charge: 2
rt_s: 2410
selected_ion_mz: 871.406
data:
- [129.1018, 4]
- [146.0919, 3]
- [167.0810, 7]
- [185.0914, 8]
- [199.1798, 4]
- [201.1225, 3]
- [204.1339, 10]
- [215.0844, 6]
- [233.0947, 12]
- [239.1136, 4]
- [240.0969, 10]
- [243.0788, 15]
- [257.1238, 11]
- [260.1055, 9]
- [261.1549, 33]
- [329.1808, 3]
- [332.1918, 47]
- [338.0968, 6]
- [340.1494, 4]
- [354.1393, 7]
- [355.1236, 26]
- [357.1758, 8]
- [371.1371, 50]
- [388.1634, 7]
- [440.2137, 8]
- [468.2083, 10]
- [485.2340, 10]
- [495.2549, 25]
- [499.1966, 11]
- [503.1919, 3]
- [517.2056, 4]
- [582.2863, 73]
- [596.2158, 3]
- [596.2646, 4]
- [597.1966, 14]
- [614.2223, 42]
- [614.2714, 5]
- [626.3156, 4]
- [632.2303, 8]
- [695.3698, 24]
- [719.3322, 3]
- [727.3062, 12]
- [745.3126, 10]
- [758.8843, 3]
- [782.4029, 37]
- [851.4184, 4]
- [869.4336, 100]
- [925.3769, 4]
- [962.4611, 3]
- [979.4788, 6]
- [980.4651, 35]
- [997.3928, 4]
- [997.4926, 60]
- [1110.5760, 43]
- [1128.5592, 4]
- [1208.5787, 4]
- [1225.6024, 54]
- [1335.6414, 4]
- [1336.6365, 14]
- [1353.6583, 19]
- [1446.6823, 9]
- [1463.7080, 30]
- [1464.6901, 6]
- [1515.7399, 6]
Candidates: {"EMQQDLQSSISYAGGK": 0.99}
Mods: none
Formula: C72H116N20O28S
Theoretical neutral mass: 1740.7989 Da
Intensity explained: 84%
Protein match: GMP reductase (guaC, P60562)
Protein positions: 287-302
Protein's organism: Staphylococcus aureus
Precursor neutral mass: 1740.797 Da
Residues the ladder does not order: E1-Q3, G15-K16
Explained peaks: 129.1018: y1-H2O; 201.1225: int SI; 204.1339: y2; 233.0947: a2; 243.0788: b2-H2O; 257.1238: int QQ; 260.1055: int MQ; 261.1549: y3; 329.1808: int LQS; 332.1918: y4; 357.1758: int QDL; 371.1371: b3-H2O; 388.1634: int MQQ; 485.2340: int QQDL; 495.2549: y5; 499.1966: b4-H2O; 503.1919: int MQQD; 517.2056: b4; 582.2863: y6; 614.2223: b5-H2O; 632.2303: b5; 695.3698: y7; 727.3062: b6-H2O; 745.3126: b6; 782.4029: y8; 851.4184: y9-H2O; 869.4336: y9; 979.4788: y10-H2O; 980.4651: y10-NH3; 997.4926: y10; 1110.5760: y11; 1208.5787: y12-NH3; 1225.6024: y12; 1335.6414: y13-H2O; 1336.6365: y13-NH3; 1353.6583: y13; 1463.7080: y14-H2O; 1464.6901: y14-NH3

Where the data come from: Sample from Staphylococcus aureus. The sample: extract: insoluble protein fraction, trypsin digest. Proteins were cut into peptides with trypsin. Measured on Q Exactive.